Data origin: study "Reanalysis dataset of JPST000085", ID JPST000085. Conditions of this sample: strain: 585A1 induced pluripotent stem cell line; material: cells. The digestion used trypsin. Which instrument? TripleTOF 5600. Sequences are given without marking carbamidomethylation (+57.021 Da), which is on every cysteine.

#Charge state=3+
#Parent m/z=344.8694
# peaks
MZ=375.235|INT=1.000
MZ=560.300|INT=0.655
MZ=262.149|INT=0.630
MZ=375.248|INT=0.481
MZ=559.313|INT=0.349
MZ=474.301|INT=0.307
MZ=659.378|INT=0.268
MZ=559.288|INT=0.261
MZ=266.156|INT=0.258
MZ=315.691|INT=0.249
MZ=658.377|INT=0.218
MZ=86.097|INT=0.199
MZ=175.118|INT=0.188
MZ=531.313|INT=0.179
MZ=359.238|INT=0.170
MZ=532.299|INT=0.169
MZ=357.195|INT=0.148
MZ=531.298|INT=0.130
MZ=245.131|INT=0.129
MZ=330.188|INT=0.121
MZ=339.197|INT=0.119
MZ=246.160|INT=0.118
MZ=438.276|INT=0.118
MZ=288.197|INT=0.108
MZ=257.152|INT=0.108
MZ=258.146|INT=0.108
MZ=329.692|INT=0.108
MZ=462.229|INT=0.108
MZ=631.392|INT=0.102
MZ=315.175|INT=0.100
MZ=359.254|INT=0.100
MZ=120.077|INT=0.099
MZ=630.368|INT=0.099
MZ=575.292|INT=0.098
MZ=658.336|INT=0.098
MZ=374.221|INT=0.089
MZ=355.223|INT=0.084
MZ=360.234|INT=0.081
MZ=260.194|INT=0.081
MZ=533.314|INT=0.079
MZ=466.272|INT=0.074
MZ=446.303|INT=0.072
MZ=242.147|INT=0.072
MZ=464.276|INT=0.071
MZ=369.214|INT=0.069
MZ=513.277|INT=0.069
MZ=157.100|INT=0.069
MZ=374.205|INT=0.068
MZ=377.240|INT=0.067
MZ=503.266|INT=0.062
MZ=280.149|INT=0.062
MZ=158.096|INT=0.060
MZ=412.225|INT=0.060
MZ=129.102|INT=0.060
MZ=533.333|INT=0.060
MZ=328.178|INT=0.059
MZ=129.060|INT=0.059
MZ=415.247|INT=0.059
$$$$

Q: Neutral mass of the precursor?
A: 1031.586 Da = 3 × (m/z − 1.00728).

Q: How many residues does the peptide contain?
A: 9 amino acid residues.

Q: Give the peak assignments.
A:
| m/z | ion |
|---|---|
| 86.097 | imm L/I |
| 120.077 | imm F |
| 175.118 | y1 |
| 262.149 | y2 |
| 280.149 | b5++ |
| 315.175 | b3 |
| 329.692 | b6++ |
| 339.197 | precursor-NH3+++ |
| 375.235 | y3 |
| 412.225 | b4 |
| 474.301 | y4 |
| 531.298 | a5 |
| 559.288 | b5 |
| 630.368 | a6 |
| 658.377 | b6 |

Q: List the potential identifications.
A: GTRPFVISR - 0.99

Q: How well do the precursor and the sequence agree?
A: The calculated m/z comes out at 344.8698, for an error of -1.2 ppm.

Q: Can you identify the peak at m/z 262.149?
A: m/z 262.149 is due to y2, that is, the last 2 residues (SR), charge 1+.

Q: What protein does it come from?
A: Lysosomal alpha-glucosidase (GAA, P10253), residues 592 to 600.

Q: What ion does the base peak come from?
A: m/z: 375.235 | Ion: y3 | Description: the last 3 residues (ISR), charge 1+